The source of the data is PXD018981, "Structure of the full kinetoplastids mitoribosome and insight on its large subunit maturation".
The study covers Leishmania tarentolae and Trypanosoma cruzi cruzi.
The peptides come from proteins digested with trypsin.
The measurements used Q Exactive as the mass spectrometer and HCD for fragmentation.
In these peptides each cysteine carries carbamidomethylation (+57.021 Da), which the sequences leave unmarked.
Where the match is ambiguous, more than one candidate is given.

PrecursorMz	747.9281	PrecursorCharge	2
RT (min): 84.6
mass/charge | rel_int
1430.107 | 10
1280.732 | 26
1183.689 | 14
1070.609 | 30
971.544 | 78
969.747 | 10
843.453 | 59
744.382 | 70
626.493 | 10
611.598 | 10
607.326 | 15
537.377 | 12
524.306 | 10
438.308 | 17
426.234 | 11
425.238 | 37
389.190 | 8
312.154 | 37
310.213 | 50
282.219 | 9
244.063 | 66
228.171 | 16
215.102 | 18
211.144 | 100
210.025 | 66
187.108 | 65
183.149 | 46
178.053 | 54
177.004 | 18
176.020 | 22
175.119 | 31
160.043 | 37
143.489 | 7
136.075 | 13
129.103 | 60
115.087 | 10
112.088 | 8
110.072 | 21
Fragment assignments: {"110.07": "imm. H", "112.09": "imm. R-NH3", "175.12": "y1", "183.15": "internal PL-CO", "187.11": "a2", "211.14": "internal PL", "215.10": "b2", "228.17": "internal VK", "310.21": "internal VPL", "312.15": "b3", "425.24": "b4", "438.31": "internal PLVK", "524.31": "b5", "537.38": "internal PLVKV", "607.33": "y5", "744.38": "y6", "843.45": "y7", "971.54": "y8", "1070.61": "y9", "1183.69": "y10", "1280.73": "y11"}
Interpretation: DVPLVKVHTIMSR [99%]
Mods: none | Elemental formula: C66H115N19O18S | Monoisotopic mass: 1493.8388 Da | Mass error: +1.9 ppm | Share of listed intensity explained: 64% | Cleavages seen: 8 of 12 | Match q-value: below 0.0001 | Protein match: Uncharacterized protein (LtaPh_2710600, A0A640KKI3) | Observed mass: 1493.842 Da | Residues the ladder does not order: D1-V2, T9-S12